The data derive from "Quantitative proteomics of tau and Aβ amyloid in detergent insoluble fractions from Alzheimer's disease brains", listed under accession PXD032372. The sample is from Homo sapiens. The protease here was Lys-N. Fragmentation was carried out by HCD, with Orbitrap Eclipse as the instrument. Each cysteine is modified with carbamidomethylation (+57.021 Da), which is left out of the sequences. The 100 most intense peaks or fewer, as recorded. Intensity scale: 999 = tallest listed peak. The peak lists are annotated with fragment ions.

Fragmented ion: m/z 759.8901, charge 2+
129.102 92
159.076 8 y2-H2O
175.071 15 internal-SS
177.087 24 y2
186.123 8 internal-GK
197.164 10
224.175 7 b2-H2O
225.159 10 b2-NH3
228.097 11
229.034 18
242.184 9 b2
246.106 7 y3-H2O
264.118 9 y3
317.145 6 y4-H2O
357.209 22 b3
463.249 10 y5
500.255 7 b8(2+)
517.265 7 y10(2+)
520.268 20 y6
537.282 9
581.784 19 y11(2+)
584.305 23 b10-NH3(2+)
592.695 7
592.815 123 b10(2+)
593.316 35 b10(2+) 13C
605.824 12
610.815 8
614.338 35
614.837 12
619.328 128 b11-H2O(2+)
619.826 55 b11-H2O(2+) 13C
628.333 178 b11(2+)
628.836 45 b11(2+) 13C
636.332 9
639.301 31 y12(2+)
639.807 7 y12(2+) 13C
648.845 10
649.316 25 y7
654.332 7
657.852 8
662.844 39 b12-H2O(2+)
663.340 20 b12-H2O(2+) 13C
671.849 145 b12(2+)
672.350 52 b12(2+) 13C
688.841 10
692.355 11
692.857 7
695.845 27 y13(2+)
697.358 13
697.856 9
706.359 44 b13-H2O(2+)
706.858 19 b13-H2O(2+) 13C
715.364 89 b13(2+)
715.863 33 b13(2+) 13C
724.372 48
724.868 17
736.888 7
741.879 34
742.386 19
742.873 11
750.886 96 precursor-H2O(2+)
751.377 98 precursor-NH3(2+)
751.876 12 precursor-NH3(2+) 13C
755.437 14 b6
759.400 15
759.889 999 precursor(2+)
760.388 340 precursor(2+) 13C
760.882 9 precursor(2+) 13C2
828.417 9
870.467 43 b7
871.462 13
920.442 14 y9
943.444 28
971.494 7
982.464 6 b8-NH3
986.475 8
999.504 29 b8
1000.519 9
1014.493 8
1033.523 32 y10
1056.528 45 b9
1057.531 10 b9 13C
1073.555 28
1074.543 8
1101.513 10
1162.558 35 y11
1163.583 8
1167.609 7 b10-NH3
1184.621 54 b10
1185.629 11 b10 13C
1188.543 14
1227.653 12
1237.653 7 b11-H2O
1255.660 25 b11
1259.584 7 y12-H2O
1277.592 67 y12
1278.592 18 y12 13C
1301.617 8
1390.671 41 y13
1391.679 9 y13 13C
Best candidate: KLDELRDEGKASSA [confident, 99%]
Calculated mass: 1517.7686 Da
Matched intensity: 84%
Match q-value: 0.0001
Protein: Albumin (ALB, P02768)
Position in protein: 205-218
Order not fixed by the main ion series: none